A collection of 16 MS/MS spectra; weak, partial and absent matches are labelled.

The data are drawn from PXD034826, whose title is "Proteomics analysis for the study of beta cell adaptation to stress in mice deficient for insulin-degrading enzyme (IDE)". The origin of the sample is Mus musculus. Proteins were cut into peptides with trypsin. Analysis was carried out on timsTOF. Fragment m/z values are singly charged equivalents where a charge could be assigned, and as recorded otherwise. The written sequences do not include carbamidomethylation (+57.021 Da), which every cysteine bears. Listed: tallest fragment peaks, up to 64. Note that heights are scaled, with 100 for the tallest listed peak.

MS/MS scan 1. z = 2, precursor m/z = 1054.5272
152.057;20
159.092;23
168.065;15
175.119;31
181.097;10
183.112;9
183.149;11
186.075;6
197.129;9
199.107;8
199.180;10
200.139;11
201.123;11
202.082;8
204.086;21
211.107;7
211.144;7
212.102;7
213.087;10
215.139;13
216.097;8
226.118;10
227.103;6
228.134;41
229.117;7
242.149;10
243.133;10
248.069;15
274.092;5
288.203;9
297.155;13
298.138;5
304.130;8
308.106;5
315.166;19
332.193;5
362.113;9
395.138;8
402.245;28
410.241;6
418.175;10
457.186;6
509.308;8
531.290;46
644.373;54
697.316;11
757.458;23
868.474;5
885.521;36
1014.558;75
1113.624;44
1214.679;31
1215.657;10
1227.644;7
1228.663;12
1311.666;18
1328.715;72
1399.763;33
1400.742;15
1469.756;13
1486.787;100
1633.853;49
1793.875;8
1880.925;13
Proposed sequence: INSCFSANTVEQIIENLR 99%
Backbone bonds with an ion: 16 of 17
Ions assigned: y(13) (1486.79) | y(8) (1014.56) | y(11) (1328.72) | y(5) (644.37) | y(14) (1633.85) | y(4) (531.29) | y(9) (1113.62) | b(2) (228.13) | y(7) (885.52) | y(12) (1399.76) | y(10) (1214.68) | y(1) (175.12) | y(3) (402.25) | y(6) (757.46) | b(3) (315.17) | SC internal (248.07) | b(3)-H2O (297.16) | IE-CO internal (215.14) | y(16) (1880.93) | y(13)-NH3 (1469.76) | a(2) (200.14) | TV internal (201.12) | IE internal (243.13) | QI internal (242.15) | TV-H2O internal (183.11) | y(2) (288.20) | NSC internal (362.11) | NS internal (202.08) | y(15) (1793.88) | SCF internal (395.14) | NT internal (216.10) | b(2)-NH3 (211.11) | VE internal (229.12) | b(4)-H2O (457.19) | b(3)-NH3 (298.14) | CF internal (308.11)

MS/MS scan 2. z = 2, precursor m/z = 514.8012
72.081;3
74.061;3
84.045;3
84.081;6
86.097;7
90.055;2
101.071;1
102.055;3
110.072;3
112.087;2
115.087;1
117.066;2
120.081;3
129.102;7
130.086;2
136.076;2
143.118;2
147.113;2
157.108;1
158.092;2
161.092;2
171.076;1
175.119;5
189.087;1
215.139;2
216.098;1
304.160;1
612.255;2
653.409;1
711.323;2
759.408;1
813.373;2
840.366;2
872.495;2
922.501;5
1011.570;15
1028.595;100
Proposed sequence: RLVNAVGSGR 90%
Backbone bonds with an ion: 4 of 9
Ions assigned: prec (1028.60) | immonium L/I (86.10) | y(1) (175.12) | immonium V (72.08) | y(9) (872.50) | immonium R-NH3 (112.09) | y(1)-NH3 (158.09) | y(1)-H2O (157.11) | b(6) (653.41) | y(8) (759.41)

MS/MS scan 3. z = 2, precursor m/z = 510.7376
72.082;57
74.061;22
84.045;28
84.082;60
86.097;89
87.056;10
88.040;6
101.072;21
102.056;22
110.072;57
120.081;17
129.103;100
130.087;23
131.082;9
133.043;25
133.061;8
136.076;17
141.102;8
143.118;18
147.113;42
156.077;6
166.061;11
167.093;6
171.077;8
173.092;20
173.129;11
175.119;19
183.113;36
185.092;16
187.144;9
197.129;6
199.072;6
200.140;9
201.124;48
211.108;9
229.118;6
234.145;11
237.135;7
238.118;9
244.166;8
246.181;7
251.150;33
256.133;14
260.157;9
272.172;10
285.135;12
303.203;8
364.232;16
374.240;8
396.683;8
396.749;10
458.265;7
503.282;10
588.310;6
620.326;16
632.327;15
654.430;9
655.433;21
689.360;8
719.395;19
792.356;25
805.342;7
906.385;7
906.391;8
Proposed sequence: EVCEEAGVK 99%
Backbone bonds with an ion: 7 of 8
Ions assigned: y(1)-H2O (129.10) | immonium K-NH3 (84.08) | immonium V (72.08) | a(2) (201.12) | y(1) (147.11) | immonium E-H2O (84.05) | y(7) (792.36) | immonium C(cam) (133.04) | y(1)-NH3 (130.09) | a(1) (102.06) | y(6) (632.33) | y(5) (503.28) | b(2)-H2O (211.11) | y(4) (374.24) | y(7) 2+ (396.68) | y(3) (303.20) | y(2) (246.18) | b(2) (229.12)

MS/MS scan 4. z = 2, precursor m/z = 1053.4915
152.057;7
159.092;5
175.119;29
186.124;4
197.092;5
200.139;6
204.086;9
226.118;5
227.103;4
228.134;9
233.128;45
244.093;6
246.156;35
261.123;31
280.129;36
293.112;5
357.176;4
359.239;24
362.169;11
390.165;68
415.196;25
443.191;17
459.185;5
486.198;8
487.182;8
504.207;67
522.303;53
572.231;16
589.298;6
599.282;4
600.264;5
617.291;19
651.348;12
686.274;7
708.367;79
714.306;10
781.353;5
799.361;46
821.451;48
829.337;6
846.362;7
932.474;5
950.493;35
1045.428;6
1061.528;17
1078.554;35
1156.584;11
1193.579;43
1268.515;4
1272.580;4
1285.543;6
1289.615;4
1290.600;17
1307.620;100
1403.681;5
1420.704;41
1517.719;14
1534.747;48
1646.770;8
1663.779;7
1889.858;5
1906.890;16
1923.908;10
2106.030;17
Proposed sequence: (-17.03)-QAPYENLNDQELGEYLAR 99%
Backbone bonds with an ion: 16 of 17
Ions assigned: y(11) (1307.62) | y(6) (708.37) | PYE internal (390.17) | PYEN internal (504.21) | y(4) (522.30) | y(7) (821.45) | y(13) (1534.75) | b(7) (799.36) | PY-CO internal (233.13) | y(10) (1193.58) | y(12) (1420.70) | b(3) (280.13) | y(8) (950.49) | y(2) (246.16) | y(9) (1078.55) | PY internal (261.12) | y(1) (175.12) | a(4) (415.20) | y(3) (359.24) | PYENL internal (617.29) | y(11)-NH3 (1290.60) | b(4) (443.19) | y(9)-NH3 (1061.53) | y(16)-NH3 (1906.89) | b(5) (572.23) | y(13)-NH3 (1517.72) | y(5) (651.35) | y(16) (1923.91) | NL internal (228.13) | y(14)-NH3 (1646.77) | b(6) (686.27) | y(14) (1663.78) | b(11) (1285.54) | NL-CO internal (200.14) | EN internal (244.09) | YE internal (293.11) | y(8)-H2O (932.47) | y(12)-NH3 (1403.68) | b(7)-H2O (781.35) | b(11)-NH3 (1268.52) | ENL internal (357.18) | y(11)-H2O (1289.62)

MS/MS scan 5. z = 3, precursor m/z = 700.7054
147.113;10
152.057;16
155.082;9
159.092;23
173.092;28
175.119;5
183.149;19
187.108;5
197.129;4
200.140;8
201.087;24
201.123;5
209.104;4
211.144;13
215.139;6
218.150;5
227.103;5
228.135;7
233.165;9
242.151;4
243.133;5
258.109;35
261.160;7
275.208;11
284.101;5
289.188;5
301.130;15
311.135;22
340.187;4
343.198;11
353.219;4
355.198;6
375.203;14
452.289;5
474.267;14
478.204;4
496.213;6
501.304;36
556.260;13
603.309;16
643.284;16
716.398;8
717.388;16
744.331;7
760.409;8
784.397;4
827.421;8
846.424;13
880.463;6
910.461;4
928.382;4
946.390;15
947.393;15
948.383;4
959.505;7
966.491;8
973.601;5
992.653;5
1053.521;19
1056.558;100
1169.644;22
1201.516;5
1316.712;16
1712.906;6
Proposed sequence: AEGLWNLFLPLETDPEKK 99%
Backbone bonds with an ion: 10 of 17
Ions assigned: y(9) (1056.56) | y(4) (501.30) | b(3) (258.11) | a(2) (173.09) | b(2) (201.09) | immonium W (159.09) | y(10) (1169.64) | LP-CO internal (183.15) | y(11) (1316.71) | WN internal (301.13) | NLF internal (375.20) | LP internal (211.14) | y(7) (846.42) | PLETD internal (556.26) | y(2) (275.21) | y(1) (147.11) | LF-CO internal (233.17) | NL-CO internal (200.14) | NL internal (228.14) | LF internal (261.16) | y(8) (959.51) | PEK internal (355.20) | LE-CO internal (215.14) | y(14)-NH3 (1712.91) | PE internal (227.10) | LE internal (243.13) | b(7) (784.40) | PLE internal (340.19) | y(4)-H2O 2+ (242.15)

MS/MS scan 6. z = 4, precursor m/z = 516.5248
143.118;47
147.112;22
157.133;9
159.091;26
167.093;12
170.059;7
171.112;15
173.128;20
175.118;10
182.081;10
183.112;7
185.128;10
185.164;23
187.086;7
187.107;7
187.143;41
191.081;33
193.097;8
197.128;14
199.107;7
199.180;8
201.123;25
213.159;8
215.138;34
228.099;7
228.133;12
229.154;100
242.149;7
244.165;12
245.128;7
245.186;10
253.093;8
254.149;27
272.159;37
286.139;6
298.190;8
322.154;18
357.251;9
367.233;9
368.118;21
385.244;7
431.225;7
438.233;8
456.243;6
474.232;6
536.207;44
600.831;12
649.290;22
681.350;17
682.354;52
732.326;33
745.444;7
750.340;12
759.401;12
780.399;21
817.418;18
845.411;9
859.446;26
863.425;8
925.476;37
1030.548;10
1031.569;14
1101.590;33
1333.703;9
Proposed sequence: HDDPALTLVAGLTSNKPADK 99%
Backbone bonds with an ion: 11 of 19
Ions assigned: b(5) (536.21) | GLT internal (272.16) | b(7)-H2O (732.33) | y(11) (1101.59) | GLT-H2O internal (254.15) | y(1) (147.11) | b(6) (649.29) | b(3) (368.12) | y(3) 2+ (167.09) | VAG internal (228.13) | y(7) (759.40) | b(7) (750.34) | y(12) 2+ (600.83) | y(10) (1030.55) | b(8)-H2O (845.41) | b(2) (253.09) | b(8) (863.43) | AGL internal (242.15) | TSNK internal (431.23) | TLVA internal (385.24)

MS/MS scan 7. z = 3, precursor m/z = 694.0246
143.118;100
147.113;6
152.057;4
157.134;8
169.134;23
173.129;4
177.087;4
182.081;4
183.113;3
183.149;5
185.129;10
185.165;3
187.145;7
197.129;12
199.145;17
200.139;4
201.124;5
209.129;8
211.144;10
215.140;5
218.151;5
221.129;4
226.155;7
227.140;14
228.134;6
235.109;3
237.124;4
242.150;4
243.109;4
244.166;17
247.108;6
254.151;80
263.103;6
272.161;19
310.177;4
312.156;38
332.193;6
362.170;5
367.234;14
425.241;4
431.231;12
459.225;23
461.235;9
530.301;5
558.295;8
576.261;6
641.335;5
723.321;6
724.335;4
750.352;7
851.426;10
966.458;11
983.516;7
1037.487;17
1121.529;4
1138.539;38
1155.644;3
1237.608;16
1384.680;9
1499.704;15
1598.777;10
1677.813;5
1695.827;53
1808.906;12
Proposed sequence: LASLGIKTCGDLQCLTMAK 80%; else something else 20%
Ions assigned: b(3)-H2O (254.15) | y(15) (1695.83) | b(3) (272.16) | a(3) (244.17) | b(4)-H2O (367.23) | y(16) (1808.91) | b(2) (185.13) | a(2) (157.13) | y(1) (147.11) | y(15)-H2O (1677.81) | y(2) (218.15) | y(2)-NH3 (201.12) | y(2)-H2O (200.14)

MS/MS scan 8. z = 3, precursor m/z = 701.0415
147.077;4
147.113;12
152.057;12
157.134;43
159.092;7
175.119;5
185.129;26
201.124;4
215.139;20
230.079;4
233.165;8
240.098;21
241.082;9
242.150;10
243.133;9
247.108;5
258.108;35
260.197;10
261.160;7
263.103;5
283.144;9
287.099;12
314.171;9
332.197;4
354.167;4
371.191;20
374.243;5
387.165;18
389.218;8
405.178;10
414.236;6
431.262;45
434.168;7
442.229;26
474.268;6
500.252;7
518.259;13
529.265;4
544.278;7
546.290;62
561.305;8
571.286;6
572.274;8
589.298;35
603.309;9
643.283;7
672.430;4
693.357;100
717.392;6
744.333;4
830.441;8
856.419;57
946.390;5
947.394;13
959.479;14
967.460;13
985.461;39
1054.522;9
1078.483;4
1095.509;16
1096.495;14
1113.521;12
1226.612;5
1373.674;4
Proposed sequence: unassigned

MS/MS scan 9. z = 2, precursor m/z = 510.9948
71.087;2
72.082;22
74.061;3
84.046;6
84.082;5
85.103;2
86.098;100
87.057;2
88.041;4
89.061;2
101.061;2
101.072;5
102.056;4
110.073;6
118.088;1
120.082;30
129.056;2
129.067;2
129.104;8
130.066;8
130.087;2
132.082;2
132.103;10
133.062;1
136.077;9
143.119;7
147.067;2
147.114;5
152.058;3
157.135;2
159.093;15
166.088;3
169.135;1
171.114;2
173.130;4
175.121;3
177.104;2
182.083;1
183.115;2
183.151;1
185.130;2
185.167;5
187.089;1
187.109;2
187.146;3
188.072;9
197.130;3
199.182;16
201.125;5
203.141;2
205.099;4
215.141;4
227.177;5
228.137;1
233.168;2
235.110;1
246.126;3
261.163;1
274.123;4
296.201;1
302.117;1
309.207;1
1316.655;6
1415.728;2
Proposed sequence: not identified

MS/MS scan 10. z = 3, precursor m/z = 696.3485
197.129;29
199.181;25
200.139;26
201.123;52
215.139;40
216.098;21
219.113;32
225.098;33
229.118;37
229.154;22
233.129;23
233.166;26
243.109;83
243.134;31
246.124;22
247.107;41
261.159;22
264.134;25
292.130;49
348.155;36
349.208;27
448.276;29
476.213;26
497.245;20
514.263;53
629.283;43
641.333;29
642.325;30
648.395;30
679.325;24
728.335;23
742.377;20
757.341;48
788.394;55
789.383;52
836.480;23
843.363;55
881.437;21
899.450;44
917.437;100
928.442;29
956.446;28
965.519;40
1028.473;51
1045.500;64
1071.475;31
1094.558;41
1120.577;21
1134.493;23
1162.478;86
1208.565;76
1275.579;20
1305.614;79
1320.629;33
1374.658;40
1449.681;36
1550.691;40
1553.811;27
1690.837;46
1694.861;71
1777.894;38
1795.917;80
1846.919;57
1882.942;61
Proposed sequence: no peptide assigned

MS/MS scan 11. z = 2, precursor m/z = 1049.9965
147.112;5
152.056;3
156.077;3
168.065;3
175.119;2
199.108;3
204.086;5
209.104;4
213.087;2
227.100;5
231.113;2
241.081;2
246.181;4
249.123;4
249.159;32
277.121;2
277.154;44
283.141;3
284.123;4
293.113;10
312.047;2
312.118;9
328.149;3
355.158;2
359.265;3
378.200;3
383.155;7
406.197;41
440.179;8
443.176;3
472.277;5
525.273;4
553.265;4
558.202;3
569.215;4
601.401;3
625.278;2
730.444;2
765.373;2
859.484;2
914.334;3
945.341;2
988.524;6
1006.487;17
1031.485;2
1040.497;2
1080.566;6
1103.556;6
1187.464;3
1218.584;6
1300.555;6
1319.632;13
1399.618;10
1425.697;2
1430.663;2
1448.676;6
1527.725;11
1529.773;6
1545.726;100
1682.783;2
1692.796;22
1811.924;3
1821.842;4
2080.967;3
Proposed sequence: not identified

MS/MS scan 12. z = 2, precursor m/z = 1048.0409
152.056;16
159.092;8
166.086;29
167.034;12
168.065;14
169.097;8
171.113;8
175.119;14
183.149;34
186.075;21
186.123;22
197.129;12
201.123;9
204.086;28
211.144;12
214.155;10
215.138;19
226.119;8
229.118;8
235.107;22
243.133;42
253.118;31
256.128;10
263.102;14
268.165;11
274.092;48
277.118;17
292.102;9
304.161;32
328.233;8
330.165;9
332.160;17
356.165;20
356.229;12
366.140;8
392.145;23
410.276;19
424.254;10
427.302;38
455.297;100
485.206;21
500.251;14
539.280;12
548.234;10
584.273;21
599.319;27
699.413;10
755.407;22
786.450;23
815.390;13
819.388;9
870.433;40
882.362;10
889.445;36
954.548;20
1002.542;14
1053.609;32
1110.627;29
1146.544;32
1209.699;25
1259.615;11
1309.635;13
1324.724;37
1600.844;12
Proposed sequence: no reliable match

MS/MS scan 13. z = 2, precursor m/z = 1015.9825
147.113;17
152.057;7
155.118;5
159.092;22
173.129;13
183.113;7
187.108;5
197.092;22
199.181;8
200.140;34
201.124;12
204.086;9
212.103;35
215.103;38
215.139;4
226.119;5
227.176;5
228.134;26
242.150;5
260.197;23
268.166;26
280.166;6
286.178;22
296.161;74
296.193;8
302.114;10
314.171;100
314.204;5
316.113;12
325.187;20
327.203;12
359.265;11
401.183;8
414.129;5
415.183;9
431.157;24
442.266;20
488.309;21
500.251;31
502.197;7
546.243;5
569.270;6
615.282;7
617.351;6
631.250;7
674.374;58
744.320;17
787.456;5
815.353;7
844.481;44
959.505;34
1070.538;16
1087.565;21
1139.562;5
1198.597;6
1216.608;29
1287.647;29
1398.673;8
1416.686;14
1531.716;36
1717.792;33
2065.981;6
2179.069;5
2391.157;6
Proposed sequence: unidentified

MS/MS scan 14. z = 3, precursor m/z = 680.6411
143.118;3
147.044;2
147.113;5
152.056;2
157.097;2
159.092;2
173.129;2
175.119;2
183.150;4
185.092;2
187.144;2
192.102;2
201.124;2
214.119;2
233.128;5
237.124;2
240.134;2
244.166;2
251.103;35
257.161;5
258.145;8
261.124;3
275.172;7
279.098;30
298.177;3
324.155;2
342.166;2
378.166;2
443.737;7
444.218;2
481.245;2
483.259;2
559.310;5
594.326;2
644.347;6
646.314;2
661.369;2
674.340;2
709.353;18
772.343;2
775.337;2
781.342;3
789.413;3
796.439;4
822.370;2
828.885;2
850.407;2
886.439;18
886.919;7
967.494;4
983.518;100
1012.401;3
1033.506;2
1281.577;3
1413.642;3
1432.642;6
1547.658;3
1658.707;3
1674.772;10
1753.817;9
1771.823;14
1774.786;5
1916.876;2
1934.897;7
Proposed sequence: not identified

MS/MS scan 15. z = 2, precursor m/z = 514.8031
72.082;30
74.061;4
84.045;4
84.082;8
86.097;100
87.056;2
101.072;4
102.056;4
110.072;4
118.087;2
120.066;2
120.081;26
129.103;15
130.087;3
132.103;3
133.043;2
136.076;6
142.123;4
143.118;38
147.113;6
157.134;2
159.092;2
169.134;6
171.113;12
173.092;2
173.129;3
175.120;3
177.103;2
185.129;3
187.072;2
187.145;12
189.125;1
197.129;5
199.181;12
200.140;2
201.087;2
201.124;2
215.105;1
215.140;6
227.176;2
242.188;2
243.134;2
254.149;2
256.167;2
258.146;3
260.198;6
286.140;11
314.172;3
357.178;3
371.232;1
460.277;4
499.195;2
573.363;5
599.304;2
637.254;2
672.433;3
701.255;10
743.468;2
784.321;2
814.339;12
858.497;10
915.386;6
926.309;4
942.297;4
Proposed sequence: unidentified

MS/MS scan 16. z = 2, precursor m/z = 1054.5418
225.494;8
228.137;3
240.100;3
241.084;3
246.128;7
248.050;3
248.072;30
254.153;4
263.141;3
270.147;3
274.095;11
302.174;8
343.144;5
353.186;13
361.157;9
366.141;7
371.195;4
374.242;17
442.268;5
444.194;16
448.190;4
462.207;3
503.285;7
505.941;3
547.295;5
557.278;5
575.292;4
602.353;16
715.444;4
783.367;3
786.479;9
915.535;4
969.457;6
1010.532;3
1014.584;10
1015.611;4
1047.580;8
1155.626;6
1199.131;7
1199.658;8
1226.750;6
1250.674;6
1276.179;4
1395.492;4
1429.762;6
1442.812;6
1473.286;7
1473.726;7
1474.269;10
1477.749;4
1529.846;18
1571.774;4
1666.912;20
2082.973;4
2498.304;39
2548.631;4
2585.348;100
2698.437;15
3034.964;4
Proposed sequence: no reliable match